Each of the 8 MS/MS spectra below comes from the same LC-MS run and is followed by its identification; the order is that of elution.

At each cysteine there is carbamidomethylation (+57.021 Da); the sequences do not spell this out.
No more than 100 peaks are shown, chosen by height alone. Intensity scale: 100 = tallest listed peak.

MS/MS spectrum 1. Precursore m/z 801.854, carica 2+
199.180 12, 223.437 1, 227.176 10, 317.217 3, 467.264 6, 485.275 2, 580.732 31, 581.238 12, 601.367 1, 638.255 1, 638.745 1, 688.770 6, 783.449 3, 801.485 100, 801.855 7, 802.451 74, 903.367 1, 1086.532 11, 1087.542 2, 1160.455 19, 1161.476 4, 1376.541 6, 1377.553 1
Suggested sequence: IITDPCTSCHGEGR
How sure: very likely, 90%
Not ruled out: none in contention
Taxon: Pseudomonas putida
Fragment ions: 199.180 -> a2 | 227.176 -> b2 | 580.732 -> y10++ | 581.238 -> y10++ 13C | 638.255 -> y11++ | 688.770 -> y12++ | 801.855 -> precursor++ | 903.367 -> y8 | 1160.455 -> y10 | 1376.541 -> y12 | 1377.553 -> y12 13C

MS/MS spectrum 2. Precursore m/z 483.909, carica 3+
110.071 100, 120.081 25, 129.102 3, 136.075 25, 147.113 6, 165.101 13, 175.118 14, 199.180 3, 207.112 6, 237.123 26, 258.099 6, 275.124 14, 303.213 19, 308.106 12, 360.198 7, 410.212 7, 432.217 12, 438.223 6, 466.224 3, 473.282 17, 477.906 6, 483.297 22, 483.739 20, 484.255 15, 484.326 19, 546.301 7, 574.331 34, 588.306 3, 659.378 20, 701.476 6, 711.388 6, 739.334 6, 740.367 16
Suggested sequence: HHGLMYHTIGQR
How sure: near certain, 99%
Not ruled out: none in contention
Taxon: Pseudomonas putida
Fragment ions: 110.071 -> immonium H | 136.075 -> immonium Y | 175.118 -> y1 | 275.124 -> b2 | 360.198 -> y3 | 438.223 -> y11+++ | 473.282 -> y4 | 477.906 -> precursor-H2O+++ | 574.331 -> y5 | 588.306 -> y10++ | 711.388 -> y6 | 739.334 -> b6

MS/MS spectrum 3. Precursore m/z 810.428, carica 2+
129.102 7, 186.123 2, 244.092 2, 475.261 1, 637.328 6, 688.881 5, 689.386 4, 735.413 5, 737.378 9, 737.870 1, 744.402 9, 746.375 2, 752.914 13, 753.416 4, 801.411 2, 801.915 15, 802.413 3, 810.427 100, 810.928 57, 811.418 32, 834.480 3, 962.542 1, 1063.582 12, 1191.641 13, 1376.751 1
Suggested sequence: DQGKQTQVFIRGDK
How sure: near certain, 99%
Not ruled out: none in contention
Taxon: Pseudomonas putida
Fragment ions: 129.102 -> y1-H2O | 186.123 -> GK internal | 244.092 -> b2 | 475.261 -> y4 | 688.881 -> y12++ | 689.386 -> y12++ 13C | 735.413 -> y6 | 737.378 -> b13++ | 744.402 -> y13-NH3++ | 752.914 -> y13++ | 753.416 -> y13++ 13C | 801.411 -> precursor-H2O++ | 801.915 -> precursor-NH3++ | 802.413 -> precursor-NH3++ 13C | 810.427 -> precursor++ | 810.928 -> precursor++ 13C | 834.480 -> y7 | 962.542 -> y8 | 1063.582 -> y9 | 1191.641 -> y10 | 1376.751 -> y12

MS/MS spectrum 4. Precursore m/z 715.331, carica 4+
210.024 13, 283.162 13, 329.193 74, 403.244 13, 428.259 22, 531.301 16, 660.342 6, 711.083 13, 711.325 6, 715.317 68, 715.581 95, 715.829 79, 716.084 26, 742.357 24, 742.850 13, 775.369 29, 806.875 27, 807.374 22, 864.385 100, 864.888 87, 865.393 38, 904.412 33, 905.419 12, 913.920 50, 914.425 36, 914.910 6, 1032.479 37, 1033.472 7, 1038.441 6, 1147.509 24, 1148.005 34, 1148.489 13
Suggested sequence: RFVQEDEQVDEGEQRDDFAHVPGR
How sure: near certain, 99%
Not ruled out: none in contention
Taxon: Pseudomonas putida
Fragment ions: 283.162 -> y5++ | 329.193 -> y3 | 403.244 -> b3 | 428.259 -> y4 | 531.301 -> b4 | 660.342 -> b5 | 711.083 -> precursor-NH3++++ | 742.357 -> y13++ | 775.369 -> b6 | 806.875 -> y14++ | 807.374 -> y14++ 13C | 864.385 -> y15++ | 864.888 -> y15++ 13C | 865.393 -> y15++ 13C2 | 904.412 -> b7 | 905.419 -> b7 13C | 913.920 -> y16++ | 914.425 -> y16++ 13C | 914.910 -> b15-NH3++ | 1032.479 -> b8 | 1038.441 -> b17++ | 1147.509 -> b19++ | 1148.005 -> b19++ 13C

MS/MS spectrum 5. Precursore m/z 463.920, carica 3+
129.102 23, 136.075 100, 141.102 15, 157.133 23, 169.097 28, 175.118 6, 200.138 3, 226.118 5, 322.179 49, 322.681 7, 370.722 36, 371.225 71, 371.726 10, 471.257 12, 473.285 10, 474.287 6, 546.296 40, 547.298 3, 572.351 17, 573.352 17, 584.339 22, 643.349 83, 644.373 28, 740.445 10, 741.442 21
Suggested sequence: NLKDIYPGSNLR
How sure: very likely, 90%
Not ruled out: none in contention
Taxon: Pseudomonas putida
Fragment ions: 136.075 -> immonium Y | 175.118 -> y1 | 200.138 -> a2 | 322.179 -> y6++ | 322.681 -> y6++ 13C | 471.257 -> b4 | 546.296 -> y5 | 547.298 -> y5 13C | 584.339 -> b5 | 643.349 -> y6

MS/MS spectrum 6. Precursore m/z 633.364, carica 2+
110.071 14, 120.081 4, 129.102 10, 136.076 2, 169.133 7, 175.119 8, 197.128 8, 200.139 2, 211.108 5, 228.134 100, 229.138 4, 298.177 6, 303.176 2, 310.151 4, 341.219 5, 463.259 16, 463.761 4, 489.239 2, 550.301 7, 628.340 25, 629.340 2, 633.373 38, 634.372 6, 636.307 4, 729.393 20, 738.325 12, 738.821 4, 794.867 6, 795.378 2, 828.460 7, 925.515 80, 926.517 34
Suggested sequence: LNLPVTPVEQR
How sure: near certain, 99%
Not ruled out: none in contention
Taxon: Pseudomonas putida
Fragment ions: 169.133 -> PV-CO internal | 175.119 -> y1 | 197.128 -> PV internal | 200.139 -> a2 | 211.108 -> b2-NH3 | 228.134 -> b2 | 229.138 -> b2 13C | 298.177 -> PVT internal | 303.176 -> y2 | 341.219 -> b3 | 463.259 -> y8++ | 463.761 -> y8++ 13C | 628.340 -> y5 | 629.340 -> y5 13C | 729.393 -> y6 | 828.460 -> y7 | 925.515 -> y8 | 926.517 -> y8 13C

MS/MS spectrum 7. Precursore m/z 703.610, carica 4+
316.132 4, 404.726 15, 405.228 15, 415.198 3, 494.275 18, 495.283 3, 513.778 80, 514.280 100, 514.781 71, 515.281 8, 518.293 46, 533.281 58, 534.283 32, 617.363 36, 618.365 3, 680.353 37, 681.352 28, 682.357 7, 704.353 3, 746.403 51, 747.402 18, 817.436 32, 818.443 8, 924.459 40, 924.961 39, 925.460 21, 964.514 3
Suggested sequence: SPMVGTFYRKPSPTSPNFAEVGQSVK
How sure: very likely, 90%
Not ruled out: none in contention
Taxon: Pseudomonas putida
Fragment ions: 316.132 -> b3 | 415.198 -> b4 | 518.293 -> y5 | 617.363 -> y6 | 618.365 -> y6 13C | 746.403 -> y7 | 747.402 -> y7 13C | 817.436 -> y8 | 818.443 -> y8 13C | 924.459 -> b17++ | 924.961 -> b17++ 13C | 925.460 -> b17++ 13C2 | 964.514 -> y9

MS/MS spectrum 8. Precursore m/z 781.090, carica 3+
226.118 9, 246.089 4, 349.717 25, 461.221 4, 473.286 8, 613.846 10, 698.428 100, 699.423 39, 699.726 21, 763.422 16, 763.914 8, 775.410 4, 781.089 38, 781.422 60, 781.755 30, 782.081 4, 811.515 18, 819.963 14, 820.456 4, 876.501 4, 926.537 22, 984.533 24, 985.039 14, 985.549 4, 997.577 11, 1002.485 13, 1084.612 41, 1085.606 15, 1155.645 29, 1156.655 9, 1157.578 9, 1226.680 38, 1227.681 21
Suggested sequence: MNKSELIDAIAASADIPKAVAGR
How sure: near certain, 99%
Not ruled out: none in contention
Taxon: Pseudomonas putida
Fragment ions: 246.089 -> b2 | 349.717 -> y7++ | 461.221 -> b4 | 473.286 -> y5 | 613.846 -> y13++ | 698.428 -> y7 | 763.422 -> y16++ | 775.410 -> precursor-NH3+++ | 781.089 -> precursor+++ | 781.422 -> precursor+++ 13C | 781.755 -> precursor+++ 13C2 | 811.515 -> y8 | 819.963 -> y17++ | 876.501 -> y18++ | 926.537 -> y9 | 984.533 -> y20++ | 985.039 -> y20++ 13C | 985.549 -> y20++ 13C2 | 997.577 -> y10 | 1002.485 -> b9 | 1084.612 -> y11 | 1155.645 -> y12 | 1156.655 -> y12 13C | 1226.680 -> y13 | 1227.681 -> y13 13C

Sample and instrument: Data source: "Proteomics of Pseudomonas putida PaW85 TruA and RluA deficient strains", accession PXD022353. Origin (species): Pseudomonas putida KT2440. Recorded for this sample: strain: PaW85 (KT2440 isogenic); material: whole cells; genotype: rluA deletion; medium: M9 glucose + casamino acids; time: mid-log phase. The digest was prepared with trypsin. Run on LTQ Orbitrap XL.